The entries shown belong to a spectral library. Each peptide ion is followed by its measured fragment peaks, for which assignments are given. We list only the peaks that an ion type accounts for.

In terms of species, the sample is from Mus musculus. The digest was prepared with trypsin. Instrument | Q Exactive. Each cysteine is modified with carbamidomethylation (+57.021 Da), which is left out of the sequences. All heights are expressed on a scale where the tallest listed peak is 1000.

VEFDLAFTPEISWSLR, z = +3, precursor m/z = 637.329
pico 175.118 intens. 66 "y1"
pico 199.109 intens. 126 "int(TP)"
pico 201.123 intens. 335 "a2"
pico 227.101 intens. 318 "int(PE)"
pico 229.118 intens. 154 "b2"
pico 375.232 intens. 126 "y3"
pico 494.265 intens. 99 "y8^2"
pico 561.315 intens. 100 "y4"
pico 648.353 intens. 571 "y5"
pico 761.424 intens. 532 "y6"
pico 890.475 intens. 164 "y7"
pico 891.484 intens. 180 "y7 13C"
pico 987.517 intens. 1000 "y8"
Estimated probability: 0.99